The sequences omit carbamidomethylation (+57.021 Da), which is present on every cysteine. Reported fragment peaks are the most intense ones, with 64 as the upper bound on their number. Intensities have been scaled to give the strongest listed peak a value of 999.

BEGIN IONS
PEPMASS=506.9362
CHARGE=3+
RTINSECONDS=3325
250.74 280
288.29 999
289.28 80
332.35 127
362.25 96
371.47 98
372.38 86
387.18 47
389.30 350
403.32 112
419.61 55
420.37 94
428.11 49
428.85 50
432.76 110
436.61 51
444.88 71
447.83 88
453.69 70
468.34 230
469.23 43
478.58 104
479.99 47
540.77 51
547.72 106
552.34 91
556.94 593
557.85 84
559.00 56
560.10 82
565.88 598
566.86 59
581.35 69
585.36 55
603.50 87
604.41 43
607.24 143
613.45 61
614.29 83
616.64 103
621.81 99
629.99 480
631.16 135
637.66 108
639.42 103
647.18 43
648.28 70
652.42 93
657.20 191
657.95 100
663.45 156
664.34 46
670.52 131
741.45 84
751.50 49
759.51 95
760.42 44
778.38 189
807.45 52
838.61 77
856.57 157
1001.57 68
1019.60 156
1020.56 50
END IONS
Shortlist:
- KLFPPSADYPDLR 0.99
Molecular formula: C71H107N17O20; Calculated mass: 1517.7878 Da; Precursor error: -0.7 ppm; Backbone bonds with an ion: 8 of 12; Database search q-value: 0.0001; Protein match: Creatine kinase S-type, mitochondrial (CKMT2, P11009); Residues: 46-58; Species: Gallus gallus; Measured neutral mass: 1517.787 Da; Residues the ladder does not order: K1-L2, P4-S6, L12-R13
Fragment annotation: 250.74 -> y4^2, 288.29 -> y2, 332.35 -> y5^2, 362.25 -> b7-H2O^2, 371.47 -> b7^2, 389.30 -> b3, 403.32 -> y3, 428.85 -> b8^2, 468.34 -> b4-H2O, 469.23 -> b4-H2O M+1, 556.94 -> y10-H2O^2, 565.88 -> y10^2, 616.64 -> b11^2, 639.42 -> y11^2, 652.42 -> b6-H2O, 663.45 -> y5, 664.34 -> y5 M+1, 670.52 -> b6, 741.45 -> b7, 778.38 -> y6, 838.61 -> b8-H2O, 856.57 -> b8, 1001.57 -> b9-H2O, 1019.60 -> b9, 1020.56 -> b9 M+1

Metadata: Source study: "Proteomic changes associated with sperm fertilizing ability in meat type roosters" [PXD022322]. The sample under study is from Gallus gallus. Sample details: material: spermatozoa. Digested with trypsin. The measurements were made on LTQ Orbitrap Velos. Fragments were measured at unit resolution, so match them within 0.5 m/z.